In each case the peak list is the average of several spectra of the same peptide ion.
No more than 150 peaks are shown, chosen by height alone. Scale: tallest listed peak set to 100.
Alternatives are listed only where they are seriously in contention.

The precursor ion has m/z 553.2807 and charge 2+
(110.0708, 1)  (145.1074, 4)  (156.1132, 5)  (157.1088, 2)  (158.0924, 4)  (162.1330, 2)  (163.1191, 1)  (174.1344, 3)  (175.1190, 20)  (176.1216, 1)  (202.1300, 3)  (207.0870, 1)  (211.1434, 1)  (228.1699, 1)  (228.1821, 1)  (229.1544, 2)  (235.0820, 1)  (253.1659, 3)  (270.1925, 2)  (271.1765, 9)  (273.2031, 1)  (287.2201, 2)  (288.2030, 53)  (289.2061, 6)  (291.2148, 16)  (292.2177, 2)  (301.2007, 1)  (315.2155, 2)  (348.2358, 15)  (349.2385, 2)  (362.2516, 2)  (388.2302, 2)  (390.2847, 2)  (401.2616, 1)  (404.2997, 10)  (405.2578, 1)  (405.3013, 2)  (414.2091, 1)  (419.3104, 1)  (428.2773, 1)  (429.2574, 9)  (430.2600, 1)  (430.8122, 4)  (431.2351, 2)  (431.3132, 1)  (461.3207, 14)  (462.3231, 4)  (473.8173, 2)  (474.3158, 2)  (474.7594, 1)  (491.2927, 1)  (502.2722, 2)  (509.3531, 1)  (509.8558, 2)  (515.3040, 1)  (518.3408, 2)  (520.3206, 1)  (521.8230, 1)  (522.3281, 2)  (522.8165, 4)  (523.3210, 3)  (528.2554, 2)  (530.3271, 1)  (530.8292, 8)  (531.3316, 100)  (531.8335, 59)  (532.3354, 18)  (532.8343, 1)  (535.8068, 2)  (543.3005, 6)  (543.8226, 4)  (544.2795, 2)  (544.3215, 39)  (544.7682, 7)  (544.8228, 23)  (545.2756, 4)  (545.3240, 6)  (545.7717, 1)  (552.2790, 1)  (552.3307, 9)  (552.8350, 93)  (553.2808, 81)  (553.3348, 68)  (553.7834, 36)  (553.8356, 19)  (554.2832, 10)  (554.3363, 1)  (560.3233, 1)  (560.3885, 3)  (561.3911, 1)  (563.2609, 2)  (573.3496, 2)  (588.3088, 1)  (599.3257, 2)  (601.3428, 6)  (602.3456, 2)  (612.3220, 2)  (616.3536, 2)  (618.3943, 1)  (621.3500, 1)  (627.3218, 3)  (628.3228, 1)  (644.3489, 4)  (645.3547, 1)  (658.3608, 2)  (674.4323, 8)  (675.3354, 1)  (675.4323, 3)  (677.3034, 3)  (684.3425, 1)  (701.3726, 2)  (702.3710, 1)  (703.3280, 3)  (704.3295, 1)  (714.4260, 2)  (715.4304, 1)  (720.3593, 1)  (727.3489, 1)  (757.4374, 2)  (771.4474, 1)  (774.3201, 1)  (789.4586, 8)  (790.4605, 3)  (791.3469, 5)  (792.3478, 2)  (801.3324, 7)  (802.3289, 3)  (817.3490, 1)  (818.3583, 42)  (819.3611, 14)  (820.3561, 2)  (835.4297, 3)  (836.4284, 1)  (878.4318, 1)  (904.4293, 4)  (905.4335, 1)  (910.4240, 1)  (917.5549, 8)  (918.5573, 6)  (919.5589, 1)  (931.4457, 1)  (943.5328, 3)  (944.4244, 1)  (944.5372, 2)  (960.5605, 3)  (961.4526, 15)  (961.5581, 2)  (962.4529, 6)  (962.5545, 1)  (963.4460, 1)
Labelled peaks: 175.1190 is y1 +R | 288.2030 is y2 +I | 563.2609 is y4 +C[Carbamidomethyl]D | 677.3034 is y5 +N | 791.3469 is y6 +N | 904.4293 is y7 +L | 202.1300 is b1 +[iTRAQ4plex]-G | 315.2155 is b2 +L | 429.2574 is b3 +N | 543.3005 is b4 +N | 703.3280 is b5 +C[Carbamidomethyl] | 818.3583 is b6 +D | 931.4457 is b7 +I | 157.1088 is y1-H2O | 158.0924 is y1-NH3 | 270.1925 is y2-H2O | 271.1765 is y2-NH3 | 774.3201 is y6-NH3 | 801.3324 is b6-NH3 | 174.1344 is a1 | 287.2201 is a2 | 401.2616 is a3 | 515.3040 is a4 | 675.3354 is a5 | 544.2795 is p-H2O++ | 544.7682 is p-NH3++ | 553.2808 is p++ | 145.1074 is intact tag | 176.1216 is y1 13C | 289.2061 is y2 13C | 430.2600 is b3 13C | 545.2756 is p-NH3++ 13C | 545.7717 is p-NH3++ 13C2 | 553.7834 is p++ 13C | 554.2832 is p++ 13C2 | 704.3295 is b5 13C | 792.3478 is y6 13C | 802.3289 is b6-NH3 13C | 819.3611 is b6 13C | 820.3561 is b6 13C2 | 905.4335 is y7 13C
ID: [iTRAQ4plex]-GLNNC[Carbamidomethyl]DIR
How sure: very strong
Theoretical neutral mass: 1104.5468 Da | Bonds covered: 7 of 7 | Order not shown by the fragments: none

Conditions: Sample species: Plasmodium falciparum. Fragmentation type: HCD.